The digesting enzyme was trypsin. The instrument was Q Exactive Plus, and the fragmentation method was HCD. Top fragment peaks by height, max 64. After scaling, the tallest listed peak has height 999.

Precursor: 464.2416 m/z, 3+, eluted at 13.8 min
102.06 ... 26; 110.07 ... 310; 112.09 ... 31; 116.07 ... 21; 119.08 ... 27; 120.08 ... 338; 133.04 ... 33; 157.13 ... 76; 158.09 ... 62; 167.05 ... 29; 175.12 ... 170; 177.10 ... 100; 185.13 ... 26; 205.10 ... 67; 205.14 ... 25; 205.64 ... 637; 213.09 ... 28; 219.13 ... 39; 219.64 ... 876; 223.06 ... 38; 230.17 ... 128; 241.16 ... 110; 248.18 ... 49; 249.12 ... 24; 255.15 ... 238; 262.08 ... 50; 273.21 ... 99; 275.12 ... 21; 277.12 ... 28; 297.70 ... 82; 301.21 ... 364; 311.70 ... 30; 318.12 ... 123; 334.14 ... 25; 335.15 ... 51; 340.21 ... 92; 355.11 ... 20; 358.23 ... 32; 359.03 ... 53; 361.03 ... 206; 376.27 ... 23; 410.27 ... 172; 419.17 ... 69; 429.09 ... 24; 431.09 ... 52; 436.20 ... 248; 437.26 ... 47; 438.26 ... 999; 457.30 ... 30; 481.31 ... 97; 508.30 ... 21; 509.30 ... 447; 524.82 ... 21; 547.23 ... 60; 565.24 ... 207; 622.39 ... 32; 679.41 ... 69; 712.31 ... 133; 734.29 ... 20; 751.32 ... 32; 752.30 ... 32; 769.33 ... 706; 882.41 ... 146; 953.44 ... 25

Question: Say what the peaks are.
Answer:
175.12 y1
335.15 y2
436.20 y3
565.24 y4
712.31 y5
769.33 y6
882.41 y7
953.44 y8
301.21 b1
438.26 b2
219.64 b2^2+
509.30 b3
255.15 b3^2+
622.39 b4
311.70 b4^2+
679.41 b5
340.21 b5^2+
158.09 y1-NH3
318.12 y2-NH3
419.17 y3-NH3
547.23 y4-H2O
751.32 y6-H2O
752.30 y6-NH3
273.21 a1
410.27 a2
481.31 a3
157.13 int. AL-CO
177.10 int. GF-CO
185.13 int. AL
205.10 int. GF
249.12 int. FE-CO
262.08 int. TC(+57.02)
277.12 int. FE
334.14 int. GFE
102.06 imm(E)
110.07 imm(H)
112.09 imm(R-NH3)
120.08 imm(F)
133.04 imm(C(cam))
230.17 intact tag

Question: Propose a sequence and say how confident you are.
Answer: (+229.16)-AHALGFETC(+57.02)R - 0.99

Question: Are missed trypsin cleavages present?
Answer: The peptide contains none.

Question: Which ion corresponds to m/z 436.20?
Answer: The identity of the m/z 436.20 peak is y3: the last 3 residues (TCR), charge 1+.

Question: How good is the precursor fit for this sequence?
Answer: The error is +0.3 ppm relative to the theoretical m/z of 464.2415.